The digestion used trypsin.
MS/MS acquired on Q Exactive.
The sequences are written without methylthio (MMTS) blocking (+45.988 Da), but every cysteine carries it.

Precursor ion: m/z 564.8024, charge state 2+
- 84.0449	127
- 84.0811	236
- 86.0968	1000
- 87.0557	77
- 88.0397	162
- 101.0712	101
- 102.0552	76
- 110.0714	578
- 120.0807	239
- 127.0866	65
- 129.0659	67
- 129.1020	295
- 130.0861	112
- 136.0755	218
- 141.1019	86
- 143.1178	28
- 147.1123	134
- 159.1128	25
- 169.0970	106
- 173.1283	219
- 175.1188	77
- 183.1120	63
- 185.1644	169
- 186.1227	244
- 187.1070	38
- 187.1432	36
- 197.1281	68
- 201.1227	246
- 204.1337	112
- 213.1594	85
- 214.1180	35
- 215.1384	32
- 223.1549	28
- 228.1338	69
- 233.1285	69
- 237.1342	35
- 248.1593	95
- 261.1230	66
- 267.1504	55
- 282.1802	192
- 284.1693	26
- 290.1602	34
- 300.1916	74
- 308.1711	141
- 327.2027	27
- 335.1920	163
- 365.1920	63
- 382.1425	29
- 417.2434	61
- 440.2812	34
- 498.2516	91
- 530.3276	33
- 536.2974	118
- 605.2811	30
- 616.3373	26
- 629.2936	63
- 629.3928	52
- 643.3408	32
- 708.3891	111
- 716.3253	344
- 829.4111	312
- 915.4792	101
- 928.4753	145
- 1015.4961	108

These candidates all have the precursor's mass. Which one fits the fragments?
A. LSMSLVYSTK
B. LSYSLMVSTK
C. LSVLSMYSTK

LSVLSMYSTK, listed as C. Tally of matched b and y ions: 7 for A, 6 for B and 10 for C.

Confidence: 99%
Peak assignments: [(147.1123, "y1"), (248.1593, "y2"), (335.1920, "y3"), (498.2516, "y4"), (629.2936, "y5"), (716.3253, "y6"), (829.4111, "y7"), (928.4753, "y8"), (201.1227, "b2"), (300.1916, "b3"), (129.1020, "y1-H2O"), (130.0861, "y1-NH3"), (183.1120, "b2-H2O"), (282.1802, "b3-H2O"), (173.1283, "a2"), (159.1128, "int(SV-CO)"), (169.0970, "int(SV-H2O)"), (185.1644, "int(VL-CO)"), (187.1070, "int(SV)"), (213.1594, "int(VL)"), (382.1425, "int(SMY)"), (84.0811, "immonium K-NH3"), (86.0968, "immonium L/I"), (136.0755, "immonium Y")]